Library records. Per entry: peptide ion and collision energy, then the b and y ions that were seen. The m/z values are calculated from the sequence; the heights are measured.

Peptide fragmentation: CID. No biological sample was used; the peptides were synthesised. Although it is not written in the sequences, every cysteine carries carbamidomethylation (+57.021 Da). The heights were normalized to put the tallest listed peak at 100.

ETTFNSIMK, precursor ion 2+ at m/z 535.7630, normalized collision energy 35
231.0975	6	b2
278.1533	37	y2
332.1452	2	b3
370.1940	2	y6++
391.2374	16	y3
420.7178	35	y7++
471.2417	18	y8++
478.2694	73	y4
479.2137	37	b4
592.3123	100	y5
593.2566	29	b5
680.2886	6	b6
739.3807	26	y6
793.3727	3	b7
840.4284	25	y7
924.4131	16	b8
941.4761	7	y8

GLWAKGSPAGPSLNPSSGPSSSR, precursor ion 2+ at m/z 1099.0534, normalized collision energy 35
349.1830	1	y3
357.1921	7	b3
428.2292	9	b4
436.2150	1	y4
533.2678	4	y5
555.2905	3	b12++
556.3242	2	b5
590.2892	9	y6
613.3456	8	b6
665.3233	2	y14++
677.3213	7	y7
700.3777	23	b7
717.3804	1	b15++
749.3682	4	y16++
760.8964	1	b16++
764.3533	5	y8
797.4304	2	b8
804.4125	1	b17++
821.3950	3	y18++
861.4061	73	y9
868.4676	7	b9
881.4496	1	b19++
885.4424	29	y19++
920.9610	26	y20++
925.4890	10	b10
968.4816	1	b21++
975.4490	32	y10
1011.9976	1	b22++
1014.0007	21	y21++
1022.5418	1	b11
1088.5331	6	y11
1175.5651	2	y12
1222.6578	10	b13
1272.6179	26	y13
1329.6393	33	y14
1336.7008	29	b14
1400.6764	6	y15
1433.7535	2	b15
1497.7292	100	y16
1520.7856	4	b16
1584.7612	18	y17
1607.8176	5	b17
1641.7827	60	y18
1664.8391	2	b18
1761.8918	1	b19
1769.8777	6	y19
1840.9148	1	y20
1848.9238	1	b20
1935.9559	1	b21

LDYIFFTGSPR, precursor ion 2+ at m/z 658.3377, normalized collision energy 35
229.1183	2	b2
259.1401	1	y5++
272.1717	23	y2
359.2037	31	y3
392.1816	33	b3
406.2085	1	y7++
416.2252	36	y4
462.7505	1	y8++
505.2657	31	b4
517.2729	32	y5
544.2822	17	y9++
601.7957	1	y10++
652.3341	3	b5
664.3413	25	y6
799.4025	23	b6
811.4097	100	y7
900.4502	20	b7
924.4938	17	y8
957.4716	24	b8
1044.5037	22	b9
1087.5571	12	y9
1141.5564	1	b10
1202.5841	1	y10

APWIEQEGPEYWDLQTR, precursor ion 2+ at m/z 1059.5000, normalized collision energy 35
355.1765	5	b3
404.2252	5	y3
468.2605	5	b4
517.3093	17	y4
597.3031	8	b5
604.2908	1	y9++
632.3362	17	y5
697.3228	1	y11++
725.3617	8	b6
761.3521	1	y12++
818.4155	27	y6
854.4043	25	b7
882.4154	2	y14++
911.4258	13	b8
975.4550	14	y15++
981.4789	18	y7
1008.4785	1	b9
1023.9814	9	y16++
1110.5215	2	y8
1137.5211	7	b10
1207.5742	50	y9
1264.5957	100	y10
1300.5845	11	b11
1393.6383	31	y11
1486.6637	9	b12
1521.6969	19	y12
1601.6907	10	b13
1650.7395	23	y13
1714.7748	4	b14
1763.8235	9	y14
1842.8334	3	b15
1943.8810	2	b16
1949.9028	2	y15

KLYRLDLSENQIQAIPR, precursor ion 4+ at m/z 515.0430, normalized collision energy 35
175.1190	1	y1
187.7884	1	b4+++
193.1315	1	y3++
203.1284	1	b3++
225.4831	1	b5+++
228.6501	1	y4++
242.1863	1	b2
272.1717	4	y2
281.1790	1	b4++
292.6794	4	y5++
301.5201	1	b7+++
330.5308	1	b8+++
349.2214	6	y6++
373.5450	1	b9+++
385.2558	5	y3
395.2345	1	b6++
411.5593	2	b10+++
413.2507	1	y7++
451.7766	2	b7++
454.2455	26	b11+++
456.2929	16	y4
470.2722	1	y8++
495.2926	3	b8++
534.6264	14	b13+++
534.7935	14	y9++
551.6408	12	y14+++
558.3054	15	b14+++
559.8138	3	b9++
561.3508	2	b4
578.3094	1	y10++
584.3515	55	y5
596.0001	9	b15+++
616.8353	4	b10++
628.3510	1	b16+++
634.8515	1	y11++
643.6899	4	y16+++
674.4348	1	b5
680.8646	100	b11++
692.3650	1	y12++
697.4355	4	y6
737.4066	15	b12++
789.4617	2	b6
801.4359	2	b13++
825.4941	1	y7
836.9545	3	b14++
893.4965	1	b15++
902.5458	1	b7
939.5370	1	y8
965.0312	1	y16++
989.5778	1	b8
1068.5796	1	y9
1118.6205	1	b9
1232.6633	1	b10

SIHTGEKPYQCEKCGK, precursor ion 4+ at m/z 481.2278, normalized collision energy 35
147.1128	1	y1
201.1234	5	b2
204.1343	1	y2
207.7723	1	y5+++
220.1186	1	b4++
246.6336	1	y4++
248.6293	1	b5++
261.1159	1	y6+++
284.1521	2	b8+++
311.1549	1	y5++
313.1506	2	b6++
338.1823	4	b3
338.5065	4	b9+++
358.1565	1	y8+++
364.1649	3	y3
377.1981	3	b7++
381.1927	2	b10+++
390.5074	29	y9+++
433.2058	8	y10+++
434.5363	4	b11+++
439.2299	12	b4
455.1995	18	y7++
476.2200	3	y11+++
492.2599	3	y4
495.2271	9	y12+++
496.2514	2	b5
507.2562	3	b9++
536.7311	5	y8++
571.2855	3	b10++
574.5960	100	y14+++
585.2575	45	y9++
592.5995	11	b15+++
612.2906	6	y15+++
621.3025	5	y5
625.2940	8	b6
649.3050	5	y10++
651.3008	3	b11++
713.8263	1	y11++
715.8221	2	b12++
742.3370	6	y12++
753.3890	2	b7
779.8696	1	b13++
781.3331	2	y6
792.8609	2	y13++
850.4418	1	b8
859.8849	1	b14++
861.3903	1	y14++
909.3917	1	y7
1169.5078	1	y9

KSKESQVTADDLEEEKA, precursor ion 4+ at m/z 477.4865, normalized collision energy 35
158.4288	1	b4+++
174.0999	1	y3++
187.4395	1	b5+++
216.1343	1	b2
218.1499	9	y2
230.1257	4	b6+++
237.1396	1	b4++
238.6212	4	y4++
263.1485	1	b7+++
303.1425	13	y5++
320.5101	1	b9+++
344.2292	1	b3
344.6848	1	b6++
347.1925	16	y3
358.8524	1	b10+++
359.6845	8	y6++
394.2191	4	b7++
397.1947	8	b11+++
417.1980	2	y7++
434.8894	11	b12+++
444.7429	4	b8++
473.2718	1	b4
474.7115	1	y8++
480.2614	2	b9++
537.7749	15	b10++
560.3038	2	b5
560.7538	2	y10++
563.9319	5	b15+++
564.6039	2	y15+++
595.2884	6	b11++
605.2777	73	y5
606.6303	55	b16+++
610.2881	1	y11++
651.8304	100	b12++
674.3174	1	y12++
688.3624	1	b6
716.3517	27	b13++
717.8334	5	y13++
718.3618	1	y6
780.8730	4	b14++
787.4308	1	b7
833.3887	1	y7
845.3943	20	b15++
846.4022	5	y15++
888.4785	1	b8
909.4418	1	b16++
948.4156	1	y8
959.5156	1	b9
1019.4528	1	y9
1074.5426	1	b10
1120.5005	1	y10
1189.5696	1	b11

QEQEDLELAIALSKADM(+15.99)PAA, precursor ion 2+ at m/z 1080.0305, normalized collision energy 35
386.1670	1	b3
405.1802	9	y4
515.2096	1	b4
520.2072	2	y5
552.2919	1	y11++
591.2443	4	y6
630.2366	4	b5
644.3525	1	y13++
719.3392	29	y7
743.3206	7	b6
765.4158	1	y15++
784.9119	2	b14++
806.3713	58	y8
820.4305	2	b15++
822.9293	1	y16++
872.3632	10	b7
877.9440	3	b16++
887.4506	3	y17++
919.4553	52	y9
951.4799	28	y18++
985.4473	17	b8
990.4924	100	y10
1056.4844	30	b9
1103.5765	38	y11
1169.5685	36	b10
1174.6136	31	y12
1240.6056	28	b11
1287.6978	20	y13
1353.6897	19	b12
1416.7402	14	y14
1440.7217	12	b13
1529.8243	7	y15
1568.8167	4	b14
1639.8538	5	b15
1644.8513	4	y16
1754.8807	10	b16
1773.8939	2	y17
1901.9161	22	b17
1901.9525	22	y18

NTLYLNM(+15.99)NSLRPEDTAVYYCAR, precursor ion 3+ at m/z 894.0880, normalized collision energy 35
285.1287	1	y4++
329.1819	11	b3
406.1867	4	y3
416.1945	1	y6++
451.7131	2	y7++
492.2453	7	b4
502.2369	1	y8++
569.2501	17	y4
605.3293	9	b5
668.8375	36	b11++
672.7981	23	y11++
717.3639	4	b12++
719.3723	7	b6
732.3134	57	y5
750.8486	100	y12++
807.3907	26	y13++
831.3818	37	y6
839.3987	13	b14++
850.9067	36	y14++
866.4077	14	b7
902.4189	17	y7
907.9282	27	y15++
925.4411	31	b16++
974.9753	42	b17++
980.4506	9	b8
981.4459	14	y16++
1003.4666	6	y8
1038.4673	72	y17++
1067.4827	7	b9
1118.4935	6	y9
1180.5667	14	b10
1218.0540	3	b20++
1247.5361	1	y10
1253.5725	1	b21++
1283.6069	1	y21++
1336.6678	19	b11
1344.5889	51	y11
1433.7206	1	b12

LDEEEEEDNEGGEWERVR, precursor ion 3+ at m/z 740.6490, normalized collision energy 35
215.6479	1	y3++
229.1183	6	b2
274.1874	1	y2
280.1692	1	y4++
358.1609	5	b3
373.2088	2	y5++
430.2885	2	y3
466.2408	2	y7++
487.2035	6	b4
494.7516	13	y8++
559.2729	7	y9++
559.3311	7	y4
616.2460	33	b5
616.2944	33	y10++
673.8078	34	y11++
745.2886	1	b6
745.4104	1	y5
802.8504	67	y13++
867.3717	78	y14++
874.3312	3	b7
874.4530	3	y6
931.8930	53	y15++
973.8798	1	b16++
988.4959	2	y8
989.3582	5	b8
996.4143	100	y16++
1023.4139	1	b17++
1053.9277	41	y17++
1103.4011	1	b9
1117.5385	1	y9
1232.4437	2	b10
1346.4867	1	b12
1346.6084	1	y11
1475.5292	1	b13
1475.6510	1	y12
1661.6085	1	b14
1790.6511	1	b15

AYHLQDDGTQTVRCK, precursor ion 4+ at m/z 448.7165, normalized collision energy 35
147.1128	1	y1
154.0754	1	y2++
155.0864	1	y3+++
188.1092	1	y4+++
232.1259	1	y3++
235.1077	3	b2
243.1290	1	b4++
264.4779	1	y6+++
281.6601	1	y4++
307.1435	25	y2
307.1583	25	b5++
317.1676	1	y8+++
332.1840	3	y5++
355.5099	5	y9+++
364.6718	27	b6++
372.1666	9	b3
393.8523	6	y10+++
396.2133	15	y6++
422.1852	47	b7++
436.5385	9	y11+++
463.2446	3	y3
474.2332	7	y12+++
475.2478	82	y8++
485.2507	6	b4
495.9075	1	b13+++
501.2198	3	b9++
519.9194	32	y13+++
532.7613	66	y9++
549.2511	3	b14+++
565.2491	1	b10++
574.2739	51	y14+++
590.2748	100	y10++
613.3093	10	b5
615.7729	3	b11++
654.3041	2	y11++
663.3607	4	y5
665.3071	1	b12++
710.8461	4	y12++
728.3362	6	b6
743.3577	1	b13++
779.3755	1	y13++
791.4193	1	y6
843.3632	1	b7
892.4669	1	y7
900.3846	1	b8
949.4884	1	y8
1001.4323	1	b9

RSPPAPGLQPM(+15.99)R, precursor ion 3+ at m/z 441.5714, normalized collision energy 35
171.1002	1	b3++
175.1190	2	y1
210.1072	9	y3++
219.6266	2	b4++
244.1404	1	b2
255.1452	2	b5++
274.1365	5	y4++
303.6715	4	b6++
322.1544	1	y2
330.6785	7	y5++
332.1823	14	b7++
341.1932	1	b3
359.1892	1	y6++
388.7243	78	b8++
407.7156	76	y7++
419.2071	97	y3
452.7536	51	b9++
491.7606	1	y9++
509.2831	100	b5
540.2869	1	y10++
547.2657	33	y4
574.7977	4	b11++
660.3497	5	y5
663.3573	19	b7
717.3712	7	y6
776.4413	4	b8
814.4240	3	y7
904.4999	4	b9

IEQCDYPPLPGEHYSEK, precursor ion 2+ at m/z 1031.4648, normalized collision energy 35
363.1874	2	y3
371.1925	2	b3
526.2507	3	y4
530.2589	1	y9++
531.2231	1	b4
578.7853	1	y10++
627.3117	3	y11++
646.2501	9	b5
663.3097	9	y5
708.8433	2	y12++
766.3568	1	y13++
768.8430	1	b13++
792.3522	6	y6
809.3134	17	b6
846.3721	4	y14++
849.3737	2	y7
850.3747	1	b14++
893.8907	1	b15++
906.3662	2	b7
910.4014	6	y15++
946.4265	80	y8
958.4120	3	b16++
974.9227	2	y16++
1003.4189	2	b8
1059.5105	3	y9
1116.5031	21	b9
1156.5634	13	y10
1213.5558	1	b10
1253.6161	100	y11
1270.5773	1	b11
1399.6199	3	b12
1416.6794	22	y12
1531.7063	3	y13
1536.6787	2	b13
1691.7369	2	y14
1699.7421	3	b14
1786.7742	1	b15
1819.7955	1	y15
1915.8167	1	b16